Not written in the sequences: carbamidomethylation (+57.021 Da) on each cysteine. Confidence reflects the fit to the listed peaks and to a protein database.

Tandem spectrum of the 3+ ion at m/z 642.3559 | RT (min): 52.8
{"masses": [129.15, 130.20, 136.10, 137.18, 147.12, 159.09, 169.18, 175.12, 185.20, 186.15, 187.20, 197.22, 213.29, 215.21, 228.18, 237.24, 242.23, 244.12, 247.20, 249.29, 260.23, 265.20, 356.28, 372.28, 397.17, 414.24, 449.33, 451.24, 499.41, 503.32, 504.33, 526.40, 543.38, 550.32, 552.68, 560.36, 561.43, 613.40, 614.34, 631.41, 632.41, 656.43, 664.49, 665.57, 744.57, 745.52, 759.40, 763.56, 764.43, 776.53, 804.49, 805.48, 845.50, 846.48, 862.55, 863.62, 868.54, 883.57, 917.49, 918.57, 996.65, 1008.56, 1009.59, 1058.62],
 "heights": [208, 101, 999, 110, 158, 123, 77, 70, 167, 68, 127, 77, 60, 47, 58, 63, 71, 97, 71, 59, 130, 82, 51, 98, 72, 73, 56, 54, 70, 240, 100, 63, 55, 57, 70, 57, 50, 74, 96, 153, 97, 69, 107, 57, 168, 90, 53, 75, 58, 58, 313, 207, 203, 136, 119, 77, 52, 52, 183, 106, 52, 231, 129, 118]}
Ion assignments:
- y1 +K, 147.12
- y2 +L, 260.23
- y4 +GW, 503.32
- y5 +Q, 631.41
- y6 +L, 744.57
- y7 +T, 845.50
- y8 +Y, 1008.56
- b2 +KV, 228.18
- b3 +Q, 356.28
- b5 +GL, 526.40
- b7 +DY, 804.49
- b8 +L, 917.49
- y1-H2O, 129.15
- y2-H2O, 242.23
- y5-NH3, 614.34
- imm(Y), 136.10
- imm(W), 159.09
- y4 M+1, 504.33
- y6 M+1, 745.52
- b7 M+1, 805.48
- y7 M+1, 846.48
- b8 M+1, 918.57
- y8 M+1, 1009.59
Sequence: KVQGLDYLYTLQGWLK 99%
Mods: none; Monoisotopic mass: 1924.0458 Da; Precursor error: +0.0 ppm; Intensity explained: 58%; From protein: RHS repeat-associated core domain-containing protein (BWK62_00010, A0A246GE63); Protein positions: 2536-2551; Neutral mass: 1924.046 Da; Order not fixed by the main ion series: K1-V2, G4-L5, D6-Y7, G13-W14

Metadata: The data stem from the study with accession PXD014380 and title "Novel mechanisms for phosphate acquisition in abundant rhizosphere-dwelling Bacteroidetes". The sample under study is from Flavobacterium sp. 316. Experimental condition: strain: DSM2064 (UW101); treatment: phosphate replete; dose: 1.4 mM KH2PO4; medium: Minimal A medium with glucose. The peptides come from proteins digested with trypsin. The instrument used was Orbitrap Fusion ETD. Expect fragment mass errors of up to 0.5 m/z.